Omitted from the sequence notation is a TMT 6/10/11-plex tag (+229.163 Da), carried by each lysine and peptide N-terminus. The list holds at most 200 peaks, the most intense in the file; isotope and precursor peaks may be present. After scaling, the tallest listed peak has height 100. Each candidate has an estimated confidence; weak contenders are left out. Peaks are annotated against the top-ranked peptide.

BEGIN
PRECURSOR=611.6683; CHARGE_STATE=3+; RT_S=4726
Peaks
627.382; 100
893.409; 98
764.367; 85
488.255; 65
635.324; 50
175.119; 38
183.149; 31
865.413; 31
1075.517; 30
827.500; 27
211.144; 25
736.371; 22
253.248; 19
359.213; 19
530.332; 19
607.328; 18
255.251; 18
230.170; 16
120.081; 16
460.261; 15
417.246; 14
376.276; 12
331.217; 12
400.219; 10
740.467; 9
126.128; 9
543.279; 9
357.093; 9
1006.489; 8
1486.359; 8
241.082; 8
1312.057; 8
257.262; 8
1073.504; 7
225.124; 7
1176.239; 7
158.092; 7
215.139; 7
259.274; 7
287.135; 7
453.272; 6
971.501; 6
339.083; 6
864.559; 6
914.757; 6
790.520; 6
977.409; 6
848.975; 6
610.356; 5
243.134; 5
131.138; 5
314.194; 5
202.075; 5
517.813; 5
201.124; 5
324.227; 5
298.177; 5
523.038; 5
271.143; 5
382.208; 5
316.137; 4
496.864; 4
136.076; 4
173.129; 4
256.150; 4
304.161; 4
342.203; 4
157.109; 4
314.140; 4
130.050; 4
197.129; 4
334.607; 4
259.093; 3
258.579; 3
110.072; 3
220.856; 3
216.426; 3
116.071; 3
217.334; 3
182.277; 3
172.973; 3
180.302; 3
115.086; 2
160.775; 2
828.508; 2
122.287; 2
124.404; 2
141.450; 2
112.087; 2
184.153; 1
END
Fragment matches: 112.087 = imm. R-NH3 | 120.081 = imm. F | 126.128 = tag reporter | 131.138 = tag reporter | 157.109 = y1-H2O | 158.092 = y1-NH3 | 173.129 = int LS-CO | 175.119 = y1 | 183.149 = int LP-CO | 184.153 = int LP-CO isotope | 201.124 = int LS | 211.144 = int LP | 215.139 = int EL-CO | 225.124 = int EL-H2O | 230.170 = whole tag | 241.082 = int EE-H2O | 243.134 = int EL | 259.093 = int EE | 287.135 = y2-NH3 | 298.177 = int SLP | 304.161 = y2 | 314.194 = y5^2+ | 324.227 = int LPI | 331.217 = a1 | 359.213 = b1 | 400.219 = y3-NH3 | 417.246 = y3 | 453.272 = int PILE | 460.261 = a2 | 488.255 = b2 | 530.332 = y4 | 607.328 = a3 | 627.382 = y5 | 635.324 = b3 | 736.371 = a4 | 740.467 = y6 | 764.367 = b4 | 827.500 = y7 | 828.508 = y7 isotope | 865.413 = a5 | 893.409 = b5 | 1006.489 = b6 | 1075.517 = b7-H2O
Possible sequences:
1. EEFEELSLPILER 99%
Chemical formula: C80[13C]4H134N17[15N]O27; Calculated monoisotopic mass: 1831.9770 Da; Protein: Ig-like domain-containing protein (KIW84_077127, A0A9D4VYB9); Position in protein: 301-313; Organism: Pisum sativum

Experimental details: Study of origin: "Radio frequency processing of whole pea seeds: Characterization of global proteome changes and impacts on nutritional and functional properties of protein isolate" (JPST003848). The sample was taken from Lathyrus oleraceus subsp. oleraceus. The proteins were cleaved with trypsin. The mass spectrometer was Q Exactive.